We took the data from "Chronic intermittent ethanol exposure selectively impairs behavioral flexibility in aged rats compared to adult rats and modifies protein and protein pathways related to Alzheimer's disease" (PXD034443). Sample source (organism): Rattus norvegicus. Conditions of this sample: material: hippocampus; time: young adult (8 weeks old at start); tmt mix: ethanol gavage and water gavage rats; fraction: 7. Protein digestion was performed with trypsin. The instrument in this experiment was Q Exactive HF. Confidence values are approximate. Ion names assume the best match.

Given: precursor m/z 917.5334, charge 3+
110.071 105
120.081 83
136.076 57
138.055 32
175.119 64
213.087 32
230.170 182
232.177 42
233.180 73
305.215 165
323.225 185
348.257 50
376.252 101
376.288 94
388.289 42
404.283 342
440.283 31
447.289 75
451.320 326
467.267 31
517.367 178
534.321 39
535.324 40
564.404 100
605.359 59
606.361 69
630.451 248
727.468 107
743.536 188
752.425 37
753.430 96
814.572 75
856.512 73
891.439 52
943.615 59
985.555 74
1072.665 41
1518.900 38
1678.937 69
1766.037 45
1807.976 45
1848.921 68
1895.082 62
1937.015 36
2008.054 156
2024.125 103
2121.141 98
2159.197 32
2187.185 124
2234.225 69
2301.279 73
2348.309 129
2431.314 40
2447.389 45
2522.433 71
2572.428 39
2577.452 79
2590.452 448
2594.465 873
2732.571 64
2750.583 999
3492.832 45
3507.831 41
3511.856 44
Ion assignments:
451.32: y1 +K(tmtpro)
564.40: y2 +I
727.47: y3 +Y
856.51: y4 +E
985.56: y5 +E
1518.90: y7 +TK(tmtpro)
1678.94: y8 +C(cam)
1807.98: y9 +E
1937.02: y10 +E
2008.05: y11 +A
2121.14: y12 +I
2234.23: y13 +L
404.28: b1 +(tmtpro)-V
517.37: b2 +L
630.45: b3 +L
743.54: b4 +I
814.57: b5 +A
943.62: b6 +E
1072.67: b7 +E
1766.04: b10 +C(cam)TK(tmtpro)
1895.08: b11 +E
2024.13: b12 +E
2187.19: b13 +Y
376.29: a1
2159.20: a13
2750.58: p
136.08: immonium Y
305.22: whole tag
Best match: (tmtpro)-VLLIAEEC(cam)TK(tmtpro)EEYIK(tmtpro) (confidence 0.99)
Modifications: a TMTpro tag on the N-terminus, carbamidomethylation on C8, a TMTpro tag on K10 and a TMTpro tag on K15
Chemical formula: C106[13C]21H211N21[15N]6O36S
Calculated mass: 2749.5757 Da
Matched intensity: 53%
Bond coverage: 13 of 14
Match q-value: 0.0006
Precursor neutral mass: 2749.578 Da
Peptide ends: one end was not made by the enzyme